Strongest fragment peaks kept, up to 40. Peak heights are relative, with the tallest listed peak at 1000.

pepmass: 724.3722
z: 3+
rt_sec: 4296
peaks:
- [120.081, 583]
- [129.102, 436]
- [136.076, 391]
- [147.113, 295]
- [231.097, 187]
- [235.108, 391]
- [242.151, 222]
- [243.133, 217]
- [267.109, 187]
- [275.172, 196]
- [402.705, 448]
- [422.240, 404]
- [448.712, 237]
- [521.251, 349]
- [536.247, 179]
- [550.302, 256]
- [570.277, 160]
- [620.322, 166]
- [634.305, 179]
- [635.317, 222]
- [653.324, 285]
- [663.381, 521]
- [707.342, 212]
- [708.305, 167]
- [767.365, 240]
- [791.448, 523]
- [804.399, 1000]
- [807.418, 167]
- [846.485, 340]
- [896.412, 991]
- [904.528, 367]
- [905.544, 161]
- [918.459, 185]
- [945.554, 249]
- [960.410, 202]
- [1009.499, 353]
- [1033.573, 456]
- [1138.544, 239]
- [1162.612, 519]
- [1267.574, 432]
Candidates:
- EHVSTVNELEELQLQFQK 0.99
Elemental formula: C95H151N25O33
Theoretical neutral mass: 2170.0906 Da
Bonds covered: 13 of 17
From protein: GRIP and coiled-coil domain-containing protein 2 (Gcc2, Q8CHG3)
Residues: 1108-1125
Protein's organism: Mus musculus
Measured neutral mass: 2170.095 Da
Residues whose order the peaks leave open: E1-H2, V3-V6
Peak identities: 147.113 y1; 275.172 y2; 422.240 y3; 550.302 y4; 663.381 y5; 791.448 y6; 904.528 y7; 1033.573 y8; 1162.612 y9; 267.109 b2; 653.324 b6; 767.365 b7; 896.412 b8; 448.712 b8++; 1009.499 b9; 1138.544 b10; 1267.574 b11; 634.305 b11++; 129.102 y1-H2O; 536.247 b5-H2O; 635.317 b6-H2O; 242.151 LQ internal; 243.133 EL internal; 120.081 imm F
Likely also present: SDIGEVILVGGMTR, 2+, precursor 723.89. Ions: 521.251 y5; 620.322 y6; 846.485 y8; 945.554 y9

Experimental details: Source species: Mus musculus. Experimental condition: material: primary myoblasts; genotype: floxed control (Tnf flox); time: 2 days differentiation; extract: cytoplasmic protein fraction. The proteins had been digested by trypsin. MS2 spectra: HCD, acquired on Orbitrap Exploris 480.